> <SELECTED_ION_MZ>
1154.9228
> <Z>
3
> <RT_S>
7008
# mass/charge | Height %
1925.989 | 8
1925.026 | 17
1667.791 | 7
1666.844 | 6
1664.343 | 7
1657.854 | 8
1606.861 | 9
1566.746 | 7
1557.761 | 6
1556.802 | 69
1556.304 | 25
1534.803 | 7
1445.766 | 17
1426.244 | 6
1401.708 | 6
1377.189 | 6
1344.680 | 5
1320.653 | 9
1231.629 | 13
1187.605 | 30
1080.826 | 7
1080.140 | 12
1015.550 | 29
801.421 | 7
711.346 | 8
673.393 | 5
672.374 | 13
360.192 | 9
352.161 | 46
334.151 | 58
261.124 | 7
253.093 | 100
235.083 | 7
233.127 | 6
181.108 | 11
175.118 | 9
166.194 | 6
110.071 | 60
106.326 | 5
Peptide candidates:
1. HDVPYVLAGSIRDDGPLPDTITDTIEAQNAIR (confidence 0.90)
Mods: none | Chemical formula: C150H240N42O52 | Explained intensity: 74% | Observed mass: 3461.747 Da
Assigned peaks: 175.118: y1, 672.374: y6, 801.421: y7, 1015.550: y9, 1231.629: y11, 1445.766: y13, 1657.854: y15, 1426.244: y27(2+), 1556.304: y29(2+), 253.093: b2, 352.161: b3, 711.346: b6, 235.083: b2-H2O, 334.151: b3-H2O, 233.127: internal PY-CO, 261.124: internal PY, 360.192: internal VPY, 110.071: imm H, 1556.802: y29(2+)+i

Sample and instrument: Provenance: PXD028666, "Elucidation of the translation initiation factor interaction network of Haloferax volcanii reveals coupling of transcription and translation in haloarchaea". Taxonomy: Haloferax volcanii. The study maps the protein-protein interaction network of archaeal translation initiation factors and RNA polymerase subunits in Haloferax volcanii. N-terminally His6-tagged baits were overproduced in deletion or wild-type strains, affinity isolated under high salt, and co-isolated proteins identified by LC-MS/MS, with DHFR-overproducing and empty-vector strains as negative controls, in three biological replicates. The sample: material: cytoplasmic extract, nickel affinity eluate; extract: His6-tag co-affinity isolation, tryptic digest. The digest was prepared with trypsin. How were the spectra acquired? On LTQ Orbitrap Velos, using HCD.